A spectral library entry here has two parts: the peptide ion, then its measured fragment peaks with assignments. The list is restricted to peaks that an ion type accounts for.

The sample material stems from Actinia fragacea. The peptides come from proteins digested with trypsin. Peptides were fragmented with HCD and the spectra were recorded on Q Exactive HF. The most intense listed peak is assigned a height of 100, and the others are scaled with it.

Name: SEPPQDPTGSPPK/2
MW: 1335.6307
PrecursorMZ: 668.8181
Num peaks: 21
101.071 9 immonium Q
129.102 15 y1-H2O
147.112 5 y1
185.091 3 int. SP
189.087 7 a2
199.071 2 b2-H2O
217.081 6 b2
226.117 2 int. PQ
226.154 2 y2-H2O
244.165 5 y2
323.169 2 int. PPQ
341.144 3 int. PQD
341.217 18 y3
438.196 13 int. PPQD
512.257 17 y10++
551.776 5 y11-H2O++
560.782 100 y11++
683.367 12 y7
798.392 4 y8
1023.509 10 y10
1120.548 5 y11
Posterior probability: 99%

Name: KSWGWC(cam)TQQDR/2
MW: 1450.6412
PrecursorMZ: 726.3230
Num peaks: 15
101.071 39 immonium Q
101.107 19 a1
133.042 51 immonium C(cam)
159.091 54 immonium W
175.118 53 y1
216.134 24 b2
358.170 18 int. TQQ
418.204 18 y3
647.305 18 y5
717.804 21 prec-NH3++
807.336 52 y6
993.406 25 y7
1050.438 100 y8
1236.511 58 y9
1323.547 98 y10
Posterior probability: 99%

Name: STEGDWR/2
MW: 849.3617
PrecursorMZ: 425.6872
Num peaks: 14
102.055 16 immonium E
158.092 4 y1-NH3
159.091 8 immonium W
161.091 34 a2
171.076 22 b2-H2O
175.118 24 y1
189.086 22 b2
300.118 5 b3-H2O
344.170 5 y2-NH3
361.196 100 y2
373.169 12 y6-H2O++
533.244 38 y4
644.274 9 y5-H2O
662.285 52 y5
Posterior probability: 95%

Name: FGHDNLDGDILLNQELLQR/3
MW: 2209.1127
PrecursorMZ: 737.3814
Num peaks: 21
101.071 23 immonium Q
102.056 20 immonium E
110.072 17 immonium H
120.081 43 immonium F
175.119 36 y1
303.178 29 y2
416.262 30 y3
486.196 34 b9++
529.346 42 y4
658.388 44 y5
684.313 15 b6
786.446 33 y6
799.337 19 b7
883.465 28 y7-NH3
900.489 100 y7
971.383 99 b9
996.547 27 y8-NH3
1013.574 68 y8
1084.468 75 b10
1126.663 19 y9
1197.551 36 b11
Posterior probability: 99%

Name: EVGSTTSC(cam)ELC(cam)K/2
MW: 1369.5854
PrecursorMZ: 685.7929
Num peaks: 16
129.102 41 y1-H2O
133.042 10 immonium C(cam)
147.112 21 y1
201.122 100 a2
211.106 26 b2-H2O
229.117 19 b2
268.128 11 b3-H2O
307.141 38 y2
420.225 18 y3
549.267 13 y4
709.297 17 y5
796.329 40 y6
897.375 46 y7
998.422 31 y8
1085.455 15 y9
1142.476 66 y10
Posterior probability: 90%

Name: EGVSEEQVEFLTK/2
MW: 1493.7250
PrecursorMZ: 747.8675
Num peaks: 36
101.071 10 immonium Q
102.055 15 a1
120.080 17 immonium F
129.102 40 y1-H2O
130.086 10 y1-NH3
147.112 28 y1
159.076 14 a2
169.060 17 b2-H2O
187.071 100 b2
187.107 10 int. VS
189.086 14 int. SE-CO
199.071 23 int. SE-H2O
201.123 8 int. VE-CO
215.138 15 int. LT
217.081 27 int. SE
229.117 14 int. VE
230.149 9 y2-H2O
244.128 10 int. GVS
248.159 32 y2
258.144 14 a3
268.128 12 b3-H2O
286.138 23 b3
346.123 12 int. SEE
355.159 25 b4-H2O
357.176 13 int. EQV
361.241 19 y3
508.310 35 y4
637.353 45 y5
736.421 36 y6
847.451 12 y7-NH3
864.478 31 y7
975.507 13 y8-H2O
993.520 57 y8
1104.548 8 y9-H2O
1122.564 29 y9
1209.592 73 y10
Posterior probability: 99%